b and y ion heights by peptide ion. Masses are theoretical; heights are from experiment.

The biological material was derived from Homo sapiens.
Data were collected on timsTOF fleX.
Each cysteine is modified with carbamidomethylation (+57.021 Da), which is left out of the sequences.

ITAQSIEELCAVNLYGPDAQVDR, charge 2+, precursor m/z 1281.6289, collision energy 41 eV
<pre>
pico m/z 588.3100, int. 0.74 y5+
pico m/z 703.3369, int. 1.00 y6+
pico m/z 800.3897, int. 0.63 y7+
pico m/z 857.4112, int. 0.68 y8+
pico m/z 872.4360, int. 0.64 b8+
pico m/z 985.5201, int. 0.70 b9+
pico m/z 1020.4745, int. 0.49 y9+
pico m/z 1133.5586, int. 0.47 y10+
pico m/z 1247.6014, int. 0.58 y11+
pico m/z 1315.6562, int. 0.80 b12+
pico m/z 1346.6699, int. 0.58 y12+
pico m/z 1417.7070, int. 0.51 y13+
</pre>

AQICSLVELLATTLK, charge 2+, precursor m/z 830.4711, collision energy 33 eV
<pre>
pico m/z 361.2445, int. 0.23 y3+
pico m/z 473.2177, int. 0.88 b4+
pico m/z 533.3293, int. 0.63 y5+
pico m/z 560.2497, int. 0.53 b5+
pico m/z 759.4975, int. 0.47 y7+
pico m/z 772.4022, int. 1.00 b7+
pico m/z 888.5400, int. 0.43 y8+
pico m/z 987.6085, int. 0.21 y9+
pico m/z 1100.6925, int. 0.31 y10+
pico m/z 1127.6129, int. 0.22 b10+
pico m/z 1187.7246, int. 0.28 y11+
pico m/z 1198.6500, int. 1.00 b11+
pico m/z 1347.7552, int. 0.26 y12+
</pre>

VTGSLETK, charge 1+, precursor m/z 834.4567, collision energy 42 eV
<pre>
pico m/z 345.1768, int. 0.29 b4+
pico m/z 377.2031, int. 1.00 y3+
pico m/z 458.2609, int. 0.45 b5+
pico m/z 490.2871, int. 0.40 y4+
pico m/z 577.3192, int. 0.38 y5+
pico m/z 587.3035, int. 0.46 b6+
pico m/z 634.3406, int. 0.51 y6+
pico m/z 688.3512, int. 0.29 b7+
pico m/z 735.3883, int. 0.26 y7+
</pre>

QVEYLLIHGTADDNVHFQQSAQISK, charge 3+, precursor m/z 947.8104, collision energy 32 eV
<pre>
pico m/z 475.2875, int. 0.75 y4+
pico m/z 546.3246, int. 1.00 y5+
pico m/z 587.3042, int. 0.61 y10++
pico m/z 633.3243, int. 0.54 b5+
pico m/z 633.3566, int. 0.60 y6+
pico m/z 636.8384, int. 1.00 y11++
pico m/z 834.9150, int. 0.96 b15++
pico m/z 859.4924, int. 0.24 b7+
pico m/z 903.4445, int. 0.71 b16++
pico m/z 1036.5422, int. 0.61 y9+
pico m/z 1105.0535, int. 0.60 y20++
pico m/z 1154.6205, int. 0.39 b10+
</pre>

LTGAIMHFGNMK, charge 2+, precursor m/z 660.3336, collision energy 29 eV
<pre>
pico m/z 215.1390, int. 0.25 b2+
pico m/z 272.1605, int. 0.22 b3+
pico m/z 278.1533, int. 0.40 y2+
pico m/z 343.1976, int. 0.55 b4+
pico m/z 392.1962, int. 0.32 y3+
pico m/z 449.2177, int. 0.83 y4+
pico m/z 456.2816, int. 0.39 b5+
pico m/z 587.3221, int. 0.32 b6+
pico m/z 596.2861, int. 0.70 y5+
pico m/z 724.3810, int. 0.33 b7+
pico m/z 733.3450, int. 1.00 y6+
pico m/z 864.3855, int. 0.92 y7+
pico m/z 871.4495, int. 0.29 b8+
pico m/z 928.4709, int. 0.12 b9+
pico m/z 977.4695, int. 0.80 y8+
pico m/z 1042.5139, int. 0.23 b10+
pico m/z 1048.5067, int. 0.38 y9+
pico m/z 1105.5281, int. 0.96 y10+
pico m/z 1173.5543, int. 0.08 b11+
pico m/z 1206.5758, int. 0.19 y11+
</pre>

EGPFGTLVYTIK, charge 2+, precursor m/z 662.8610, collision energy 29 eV
<pre>
pico m/z 361.2445, int. 0.32 y3+
pico m/z 431.1925, int. 0.42 b4+
pico m/z 488.2140, int. 0.57 b5+
pico m/z 524.3079, int. 0.26 y4+
pico m/z 589.2617, int. 0.63 b6+
pico m/z 623.3763, int. 0.53 y5+
pico m/z 702.3457, int. 0.54 b7+
pico m/z 736.4603, int. 0.57 y6+
pico m/z 801.4141, int. 0.25 b8+
pico m/z 837.5081, int. 1.00 y7+
pico m/z 894.5295, int. 0.92 y8+
pico m/z 964.4775, int. 0.50 b9+
pico m/z 1041.5979, int. 0.55 y9+
pico m/z 1065.5251, int. 0.49 b10+
pico m/z 1138.6506, int. 0.34 y10+
</pre>

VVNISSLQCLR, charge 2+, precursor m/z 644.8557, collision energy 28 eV
<pre>
pico m/z 313.1870, int. 0.63 b3+
pico m/z 426.2711, int. 0.82 b4+
pico m/z 448.2337, int. 0.46 y3+
pico m/z 513.3031, int. 0.96 b5+
pico m/z 576.2922, int. 1.00 y4+
pico m/z 600.3351, int. 0.62 b6+
pico m/z 689.3763, int. 0.42 y5+
pico m/z 713.4192, int. 0.50 b7+
pico m/z 776.4083, int. 0.84 y6+
pico m/z 841.4778, int. 0.27 b8+
pico m/z 863.4404, int. 0.91 y7+
pico m/z 976.5244, int. 0.80 y8+
pico m/z 1090.5674, int. 0.55 y9+
pico m/z 1114.5925, int. 0.67 b10+
</pre>

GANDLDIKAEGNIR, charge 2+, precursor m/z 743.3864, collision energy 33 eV
<pre>
pico m/z 358.1357, int. 0.62 b4+
pico m/z 459.2674, int. 0.75 y4+
pico m/z 586.2467, int. 0.55 b6+
pico m/z 588.3100, int. 0.99 y5+
pico m/z 659.3471, int. 0.61 y6+
pico m/z 699.3308, int. 0.55 b7+
pico m/z 787.4421, int. 1.00 y7+
pico m/z 898.4629, int. 0.32 b9+
pico m/z 900.5261, int. 0.83 y8+
pico m/z 1015.5531, int. 0.39 y9+
pico m/z 1027.5055, int. 0.22 b10+
</pre>

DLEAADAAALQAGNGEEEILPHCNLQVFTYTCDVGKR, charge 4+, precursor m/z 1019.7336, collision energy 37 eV
<pre>
pico m/z 358.1609, int. 0.50 b3+
pico m/z 429.1980, int. 0.58 b4+
pico m/z 500.2351, int. 1.00 b5+
pico m/z 615.2620, int. 0.50 b6+
pico m/z 673.3321, int. 0.67 y11++
pico m/z 686.2991, int. 0.41 b7+
pico m/z 757.3363, int. 0.28 b8+
pico m/z 828.3734, int. 0.76 b9+
pico m/z 930.9402, int. 0.81 y15++
pico m/z 941.4575, int. 0.44 b10+
pico m/z 1047.9961, int. 0.92 y17++
pico m/z 1069.5160, int. 0.42 b11+
pico m/z 1140.5531, int. 0.36 b12+
pico m/z 1197.5746, int. 0.48 b13+
pico m/z 1383.1547, int. 0.43 y23++
</pre>

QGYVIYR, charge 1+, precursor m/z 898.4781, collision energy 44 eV
<pre>
pico m/z 338.1823, int. 0.84 y2+
pico m/z 349.1506, int. 0.60 b3+
pico m/z 448.2191, int. 1.00 b4+
pico m/z 561.3031, int. 0.57 b5+
pico m/z 724.3665, int. 0.42 b6+
</pre>

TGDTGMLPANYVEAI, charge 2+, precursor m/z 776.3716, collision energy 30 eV
<pre>
pico m/z 274.1034, int. 0.13 b3+
pico m/z 332.1816, int. 0.25 y3+
pico m/z 375.1510, int. 0.17 b4+
pico m/z 431.2500, int. 0.14 y4+
pico m/z 432.1725, int. 0.17 b5+
pico m/z 563.2130, int. 0.31 b6+
pico m/z 594.3134, int. 0.19 y5+
pico m/z 676.2971, int. 1.00 b7+
pico m/z 708.3563, int. 0.11 y6+
pico m/z 773.3498, int. 0.15 b8+
pico m/z 779.3934, int. 0.11 y7+
pico m/z 844.3870, int. 0.11 b9+
pico m/z 876.4462, int. 0.79 y8+
pico m/z 958.4299, int. 0.08 b10+
pico m/z 989.5302, int. 0.23 y9+
pico m/z 1120.5707, int. 0.04 y10+
pico m/z 1121.4932, int. 0.21 b11+
pico m/z 1177.5922, int. 0.10 y11+
pico m/z 1220.5616, int. 0.24 b12+
pico m/z 1349.6042, int. 0.14 b13+
pico m/z 1420.6414, int. 0.13 b14+
</pre>

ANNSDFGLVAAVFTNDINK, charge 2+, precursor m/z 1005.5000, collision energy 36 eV
<pre>
pico m/z 387.1623, int. 0.66 b4+
pico m/z 502.1892, int. 0.60 b5+
pico m/z 603.3097, int. 0.89 y5+
pico m/z 649.2576, int. 0.47 b6+
pico m/z 704.3574, int. 0.60 y6+
pico m/z 706.2791, int. 0.12 b7+
pico m/z 819.3632, int. 0.45 b8+
pico m/z 851.4258, int. 1.00 y7+
pico m/z 918.4316, int. 0.55 b9+
pico m/z 950.4942, int. 0.38 y8+
pico m/z 1021.5313, int. 0.56 y9+
pico m/z 1060.5059, int. 0.41 b11+
pico m/z 1092.5684, int. 0.80 y10+
pico m/z 1191.6368, int. 0.14 y11+
pico m/z 1508.8108, int. 0.58 y14+
</pre>